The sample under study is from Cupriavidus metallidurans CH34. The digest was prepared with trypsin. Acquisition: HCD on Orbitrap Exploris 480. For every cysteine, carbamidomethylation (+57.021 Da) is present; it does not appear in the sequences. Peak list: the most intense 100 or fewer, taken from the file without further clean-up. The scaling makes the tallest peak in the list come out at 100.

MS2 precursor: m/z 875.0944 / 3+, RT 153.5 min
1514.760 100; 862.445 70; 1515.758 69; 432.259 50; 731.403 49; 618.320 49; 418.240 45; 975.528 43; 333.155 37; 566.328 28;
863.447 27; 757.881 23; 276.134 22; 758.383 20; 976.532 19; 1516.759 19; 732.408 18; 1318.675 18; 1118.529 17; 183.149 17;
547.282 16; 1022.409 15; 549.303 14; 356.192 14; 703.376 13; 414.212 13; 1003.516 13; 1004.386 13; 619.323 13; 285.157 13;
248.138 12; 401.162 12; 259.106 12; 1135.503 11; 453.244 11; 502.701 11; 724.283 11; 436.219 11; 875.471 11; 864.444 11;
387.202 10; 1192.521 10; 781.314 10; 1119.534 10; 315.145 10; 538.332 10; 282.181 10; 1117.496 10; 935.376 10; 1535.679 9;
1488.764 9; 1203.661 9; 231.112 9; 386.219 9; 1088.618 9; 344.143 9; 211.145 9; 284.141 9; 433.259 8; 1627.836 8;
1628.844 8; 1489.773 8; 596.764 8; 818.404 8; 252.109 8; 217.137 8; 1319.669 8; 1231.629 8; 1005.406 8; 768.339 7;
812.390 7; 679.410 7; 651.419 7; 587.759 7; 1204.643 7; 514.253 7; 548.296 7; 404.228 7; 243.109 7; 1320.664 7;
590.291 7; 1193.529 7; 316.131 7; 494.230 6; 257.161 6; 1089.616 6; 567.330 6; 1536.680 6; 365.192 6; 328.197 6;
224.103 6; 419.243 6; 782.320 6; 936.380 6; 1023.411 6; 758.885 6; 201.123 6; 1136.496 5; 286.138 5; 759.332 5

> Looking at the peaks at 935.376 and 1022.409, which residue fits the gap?
The observed gap, 87.033, agrees with the residue mass of serine (S), 87.032.

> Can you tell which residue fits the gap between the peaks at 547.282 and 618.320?
The spacing of 71.038 matches alanine (A), whose residue mass is 71.037.

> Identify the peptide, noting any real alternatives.
GGHLEDDGPGSLGLDDLLMLADGTVR
Reliability: 0.99

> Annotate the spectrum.
| m/z | ion |
|---|---|
| 201.123 | int. SL |
| 252.109 | b3 |
| 257.161 | y2-NH3 |
| 286.138 | int. GLD |
| 344.143 | int. LDD |
| 365.192 | b4 |
| 432.259 | y4 |
| 433.259 | y4 iso1 |
| 494.230 | b5 |
| 502.701 | b11-H2O++ |
| 547.282 | y5 |
| 587.759 | b13-H2O++ |
| 596.764 | b13++ |
| 618.320 | y6 |
| 619.323 | y6 iso1 |
| 724.283 | b7 |
| 731.403 | y7 |
| 732.408 | y7 iso1 |
| 759.332 | b16-H2O++ |
| 768.339 | b16++ |
| 781.314 | b8 |
| 782.320 | b8 iso1 |
| 862.445 | y8 |
| 863.447 | y8 iso1 |
| 864.444 | y8 iso2 |
| 935.376 | b10 |
| 936.380 | b10 iso1 |
| 975.528 | y9 |
| 976.532 | y9 iso1 |
| 1004.386 | b11-H2O |
| 1022.409 | b11 |
| 1023.411 | b11 iso1 |
| 1088.618 | y10 |
| 1089.616 | y10 iso1 |
| 1117.496 | b12-H2O |
| 1135.503 | b12 |
| 1136.496 | b12 iso1 |
| 1192.521 | b13 |
| 1193.529 | b13 iso1 |
| 1203.661 | y11 |
| 1318.675 | y12 |
| 1319.669 | y12 iso1 |
| 1320.664 | y12 iso2 |
| 1488.764 | y14 |
| 1489.773 | y14 iso1 |
| 1535.679 | b16 |
| 1536.680 | b16 iso1 |